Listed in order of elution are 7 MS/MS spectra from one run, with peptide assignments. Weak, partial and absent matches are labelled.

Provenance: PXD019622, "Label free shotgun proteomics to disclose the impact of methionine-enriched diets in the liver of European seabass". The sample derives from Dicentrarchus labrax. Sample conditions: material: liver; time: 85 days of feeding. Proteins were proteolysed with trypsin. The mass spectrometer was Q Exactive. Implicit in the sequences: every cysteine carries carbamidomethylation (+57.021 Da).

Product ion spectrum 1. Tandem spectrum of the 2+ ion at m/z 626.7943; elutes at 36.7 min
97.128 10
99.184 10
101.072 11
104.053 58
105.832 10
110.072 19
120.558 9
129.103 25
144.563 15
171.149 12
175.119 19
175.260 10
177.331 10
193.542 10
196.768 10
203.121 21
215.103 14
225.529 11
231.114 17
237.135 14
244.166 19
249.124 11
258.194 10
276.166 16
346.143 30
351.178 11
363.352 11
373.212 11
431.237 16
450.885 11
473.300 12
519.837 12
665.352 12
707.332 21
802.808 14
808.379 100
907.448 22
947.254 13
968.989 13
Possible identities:
* VDMVTGSDSVSR (prob. 0.90)
Interpreted peaks:
m/z 808.379: y8
m/z 104.053: imm M
m/z 346.143: b3
m/z 907.448: y9
m/z 707.332: y7
m/z 175.119: y1
m/z 215.103: b2

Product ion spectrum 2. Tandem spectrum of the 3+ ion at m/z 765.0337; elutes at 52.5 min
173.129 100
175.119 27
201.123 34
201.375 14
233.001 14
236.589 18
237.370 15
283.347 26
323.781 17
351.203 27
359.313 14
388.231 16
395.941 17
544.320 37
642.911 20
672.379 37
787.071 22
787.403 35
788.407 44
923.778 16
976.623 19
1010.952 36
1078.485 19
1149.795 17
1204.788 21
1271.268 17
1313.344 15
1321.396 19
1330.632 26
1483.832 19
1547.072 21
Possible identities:
* SLESYHFVDENGKDQGVNVR (prob. 0.90)
Interpreted peaks:
m/z 173.129: a2
m/z 672.379: y6
m/z 544.320: y5
m/z 787.403: y7
m/z 201.123: b2
m/z 175.119: y1
m/z 1330.632: y12
m/z 1078.485: b9
m/z 388.231: y3

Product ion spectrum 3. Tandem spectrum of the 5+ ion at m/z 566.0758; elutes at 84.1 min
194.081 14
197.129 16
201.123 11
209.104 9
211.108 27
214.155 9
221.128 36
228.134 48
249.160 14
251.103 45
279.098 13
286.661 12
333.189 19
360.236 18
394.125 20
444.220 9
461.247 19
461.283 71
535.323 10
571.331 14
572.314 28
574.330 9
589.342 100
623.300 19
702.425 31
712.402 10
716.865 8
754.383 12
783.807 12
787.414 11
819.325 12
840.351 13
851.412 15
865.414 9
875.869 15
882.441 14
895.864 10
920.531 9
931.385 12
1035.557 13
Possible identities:
* VQISAAHTDEDIDHCVDAFIQTGRK (prob. 0.90)
Interpreted peaks:
m/z 589.342: y5
m/z 461.283: y4
m/z 228.134: b2
m/z 702.425: y6
m/z 572.314: y5-NH3
m/z 211.108: b2-NH3
m/z 360.236: y3
m/z 571.331: y5-H2O
m/z 1035.557: y9
m/z 286.661: y5-NH3++
m/z 201.123: int(IS)
m/z 209.104: int(AH)
m/z 920.531: y8

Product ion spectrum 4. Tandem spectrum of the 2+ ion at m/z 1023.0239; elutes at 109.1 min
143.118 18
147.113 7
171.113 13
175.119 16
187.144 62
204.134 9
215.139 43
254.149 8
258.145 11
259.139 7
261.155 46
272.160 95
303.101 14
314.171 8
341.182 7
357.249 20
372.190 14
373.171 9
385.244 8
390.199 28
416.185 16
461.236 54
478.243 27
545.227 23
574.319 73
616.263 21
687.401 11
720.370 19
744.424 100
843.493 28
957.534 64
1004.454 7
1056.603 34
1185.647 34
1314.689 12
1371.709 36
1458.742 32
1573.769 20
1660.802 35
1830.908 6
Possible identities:
* TLGLSDSGEEVNVGILAEGGK (prob. 0.99)
Interpreted peaks:
m/z 744.424: y8
m/z 272.160: b3
m/z 574.319: y6
m/z 957.534: y10
m/z 187.144: a2
m/z 461.236: y5
m/z 261.155: y3
m/z 215.139: b2
m/z 1371.709: y14
m/z 1660.802: y17
m/z 1056.603: y11
m/z 1185.647: y12
m/z 1458.742: y15
m/z 843.493: y9
m/z 390.199: y4
m/z 1573.769: y16
m/z 357.249: a4
m/z 143.118: int(LG-CO)
m/z 372.190: y4-H2O
m/z 171.113: int(LG)
m/z 1314.689: y13
m/z 258.145: int(GLS)
m/z 687.401: y7
m/z 204.134: y2
m/z 373.171: y4-NH3
m/z 385.244: b4
m/z 314.171: int(LAE)
m/z 254.149: b3-H2O
m/z 147.113: y1
m/z 1830.908: y19

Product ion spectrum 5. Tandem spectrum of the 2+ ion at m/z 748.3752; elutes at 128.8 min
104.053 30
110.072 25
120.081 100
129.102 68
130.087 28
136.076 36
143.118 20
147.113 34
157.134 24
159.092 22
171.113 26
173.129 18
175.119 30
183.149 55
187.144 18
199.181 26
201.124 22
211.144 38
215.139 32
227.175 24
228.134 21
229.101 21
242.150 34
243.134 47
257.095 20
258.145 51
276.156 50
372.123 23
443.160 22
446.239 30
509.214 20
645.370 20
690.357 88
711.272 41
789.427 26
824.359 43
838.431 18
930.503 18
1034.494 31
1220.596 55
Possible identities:
* [Gln->pyro-Glu]-QRELFTSLFDEK (prob. 0.60)
* other (prob. 0.40)
Interpreted peaks:
m/z 120.081: imm F
m/z 129.102: y1-H2O
m/z 1220.596: b10
m/z 258.145: y2-H2O
m/z 276.156: y2
m/z 147.113: y1
m/z 130.087: y1-NH3

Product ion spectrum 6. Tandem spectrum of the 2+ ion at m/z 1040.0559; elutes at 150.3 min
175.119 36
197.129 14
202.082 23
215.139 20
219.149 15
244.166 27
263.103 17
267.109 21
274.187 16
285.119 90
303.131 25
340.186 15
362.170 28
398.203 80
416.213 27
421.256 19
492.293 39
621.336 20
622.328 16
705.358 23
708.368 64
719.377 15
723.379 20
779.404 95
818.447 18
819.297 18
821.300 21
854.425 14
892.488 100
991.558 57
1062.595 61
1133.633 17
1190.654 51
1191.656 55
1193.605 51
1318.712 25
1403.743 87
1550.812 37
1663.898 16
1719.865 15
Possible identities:
* NSTIIFPLPLEMMQGFIK (prob. 0.90)
Interpreted peaks:
m/z 285.119: b3-H2O
m/z 1403.743: y12
m/z 398.203: b4-H2O
m/z 1193.605: y10
m/z 1550.812: y13
m/z 416.213: b4
m/z 303.131: b3
m/z 202.082: b2
m/z 723.379: y6
m/z 1663.898: y14
m/z 340.186: int(PLE)
m/z 854.425: y7

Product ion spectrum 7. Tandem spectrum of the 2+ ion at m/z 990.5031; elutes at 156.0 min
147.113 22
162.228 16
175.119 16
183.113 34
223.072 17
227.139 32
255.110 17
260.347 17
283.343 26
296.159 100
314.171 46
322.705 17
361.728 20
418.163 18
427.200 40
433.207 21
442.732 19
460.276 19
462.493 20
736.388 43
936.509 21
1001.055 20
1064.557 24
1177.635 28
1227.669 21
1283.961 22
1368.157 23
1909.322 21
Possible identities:
* [Acetyl]-ALSMETQLQSIFEDVVK (prob. 0.99)
Interpreted peaks:
m/z 296.159: b3-H2O
m/z 314.171: b3
m/z 736.388: y6
m/z 427.200: b4-H2O
m/z 227.139: b2
m/z 1064.557: y9
m/z 147.113: y1
m/z 936.509: y8
m/z 460.276: y4